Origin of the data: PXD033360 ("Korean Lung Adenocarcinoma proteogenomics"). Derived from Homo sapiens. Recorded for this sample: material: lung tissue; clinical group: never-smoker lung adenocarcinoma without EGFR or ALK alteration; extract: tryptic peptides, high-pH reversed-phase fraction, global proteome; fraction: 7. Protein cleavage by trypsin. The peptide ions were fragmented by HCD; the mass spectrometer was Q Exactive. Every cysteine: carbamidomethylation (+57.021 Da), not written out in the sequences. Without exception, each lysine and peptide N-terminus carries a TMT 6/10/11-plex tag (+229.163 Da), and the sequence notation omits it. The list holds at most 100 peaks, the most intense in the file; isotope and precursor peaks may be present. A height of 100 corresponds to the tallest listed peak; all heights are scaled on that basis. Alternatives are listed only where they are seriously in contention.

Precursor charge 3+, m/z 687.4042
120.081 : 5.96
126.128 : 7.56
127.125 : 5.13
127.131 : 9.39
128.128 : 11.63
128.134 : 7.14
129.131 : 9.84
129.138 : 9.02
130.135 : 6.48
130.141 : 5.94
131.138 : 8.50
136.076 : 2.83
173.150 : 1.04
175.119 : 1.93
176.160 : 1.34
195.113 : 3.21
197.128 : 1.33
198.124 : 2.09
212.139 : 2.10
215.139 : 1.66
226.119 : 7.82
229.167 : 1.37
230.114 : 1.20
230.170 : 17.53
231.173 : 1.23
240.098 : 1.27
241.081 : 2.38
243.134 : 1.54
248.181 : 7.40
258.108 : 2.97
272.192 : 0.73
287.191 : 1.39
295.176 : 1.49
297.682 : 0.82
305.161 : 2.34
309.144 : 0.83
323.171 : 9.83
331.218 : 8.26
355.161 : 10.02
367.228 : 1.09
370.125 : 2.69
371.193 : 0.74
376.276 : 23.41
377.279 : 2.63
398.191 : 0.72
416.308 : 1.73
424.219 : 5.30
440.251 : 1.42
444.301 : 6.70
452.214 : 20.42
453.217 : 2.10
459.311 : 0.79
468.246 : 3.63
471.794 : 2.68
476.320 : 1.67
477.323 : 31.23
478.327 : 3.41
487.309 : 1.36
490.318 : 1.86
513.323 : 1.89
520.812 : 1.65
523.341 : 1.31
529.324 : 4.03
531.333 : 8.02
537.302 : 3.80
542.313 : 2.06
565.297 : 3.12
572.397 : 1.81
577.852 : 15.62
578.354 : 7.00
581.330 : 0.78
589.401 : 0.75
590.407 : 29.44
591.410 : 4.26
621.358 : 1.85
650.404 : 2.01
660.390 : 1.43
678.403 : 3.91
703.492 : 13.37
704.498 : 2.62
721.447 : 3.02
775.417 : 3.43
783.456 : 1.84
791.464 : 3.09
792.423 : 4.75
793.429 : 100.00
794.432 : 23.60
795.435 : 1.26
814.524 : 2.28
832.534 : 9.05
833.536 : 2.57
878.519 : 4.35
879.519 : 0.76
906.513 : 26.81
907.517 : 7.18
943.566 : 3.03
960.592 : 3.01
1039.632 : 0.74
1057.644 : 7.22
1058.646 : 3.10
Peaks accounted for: [(120.081, "immonium F"), (126.128, "reporter"), (127.125, "reporter"), (127.131, "reporter"), (128.128, "reporter"), (128.134, "reporter"), (129.131, "reporter"), (129.138, "reporter"), (130.135, "reporter"), (130.141, "reporter"), (131.138, "reporter"), (195.113, "internal PP"), (197.128, "internal LT-H2O"), (198.124, "internal PQ-CO"), (215.139, "internal LT"), (226.119, "internal PQ"), (230.114, "internal QE-CO"), (230.170, "intact tag"), (231.173, "intact tag iso1"), (240.098, "internal QE-H2O"), (243.134, "internal EI"), (258.108, "internal QE"), (287.191, "y3-NH3²⁺"), (323.171, "internal PPQ"), (331.218, "b1"), (355.161, "internal PQE"), (371.193, "internal QEI"), (376.276, "y1"), (377.279, "y1 iso1"), (416.308, "a2"), (444.301, "b2"), (452.214, "internal PPQE"), (453.217, "internal PPQE iso1"), (459.311, "y2-H2O"), (468.246, "internal PQEI"), (471.794, "y6-H2O²⁺"), (477.323, "y2"), (478.327, "y2 iso1"), (513.323, "b3-H2O"), (520.812, "y7-NH3²⁺"), (529.324, "y7²⁺"), (531.333, "b3"), (565.297, "internal PPQEI"), (572.397, "y3-H2O"), (577.852, "y8²⁺"), (578.354, "y8²⁺ iso1"), (581.330, "internal PQEIL"), (590.407, "y3"), (591.410, "y3 iso1"), (650.404, "a4"), (660.390, "b4-H2O"), (678.403, "b4"), (703.492, "y4"), (704.498, "y4 iso1"), (775.417, "b5-H2O"), (793.429, "b5"), (794.432, "b5 iso1"), (795.435, "b5 iso2"), (814.524, "y5-H2O"), (832.534, "y5"), (833.536, "y5 iso1"), (878.519, "a6"), (879.519, "a6 iso1"), (906.513, "b6"), (907.517, "b6 iso1"), (943.566, "y6-NH3"), (960.592, "y6"), (1039.632, "y7-H2O"), (1057.644, "y7"), (1058.646, "y7 iso1")]
Match: TISFDIPPQEILTK
Probability correct: 0.99
Modified residues: only the fixed ones | Monoisotopic mass: 2059.1971 Da | Mass error: -3.1 ppm | Backbone bonds with an ion: 13 of 13 | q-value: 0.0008